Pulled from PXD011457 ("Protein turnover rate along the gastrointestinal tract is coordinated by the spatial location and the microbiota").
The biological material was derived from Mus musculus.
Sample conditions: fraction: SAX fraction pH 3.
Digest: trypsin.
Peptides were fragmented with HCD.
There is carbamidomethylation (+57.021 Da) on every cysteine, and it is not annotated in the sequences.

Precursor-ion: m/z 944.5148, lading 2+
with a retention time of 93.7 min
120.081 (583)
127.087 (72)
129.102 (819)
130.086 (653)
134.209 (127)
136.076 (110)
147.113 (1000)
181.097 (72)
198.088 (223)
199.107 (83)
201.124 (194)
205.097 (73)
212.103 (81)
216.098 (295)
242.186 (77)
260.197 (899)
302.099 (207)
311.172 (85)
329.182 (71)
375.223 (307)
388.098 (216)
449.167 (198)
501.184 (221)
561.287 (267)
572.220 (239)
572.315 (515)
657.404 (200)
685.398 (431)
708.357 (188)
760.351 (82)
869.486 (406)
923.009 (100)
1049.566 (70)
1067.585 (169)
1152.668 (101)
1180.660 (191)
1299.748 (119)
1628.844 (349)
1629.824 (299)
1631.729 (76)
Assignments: immonium F = 120.081 | y1-H2O = 129.102 | y1-NH3 = 130.086 | y1 = 147.113 | int(PT-H2O) = 181.097 | b2-H2O = 198.088 | int(PT) = 199.107 | int(LS) = 201.124 | int(FG) = 205.097 | b2 = 216.098 | y2-H2O = 242.186 | y2 = 260.197 | int(GED) = 302.099 | b3-H2O = 311.172 | b3 = 329.182 | y3 = 375.223 | int(FGED) = 449.167 | y5 = 561.287 | b5 = 572.315 | a6 = 657.404 | b6 = 685.398 | y6 = 708.357 | b8 = 869.486 | b10-H2O = 1049.566 | b10 = 1067.585 | a11 = 1152.668 | b11 = 1180.660 | b15 = 1628.844
Top candidate: [+43.0058]-ATLSRIPSPTLFGEDIK (confidence 85%)
Elemental formula: C84H138N22O27; Theoretical neutral mass: 1887.0102 Da; Organism: Mus musculus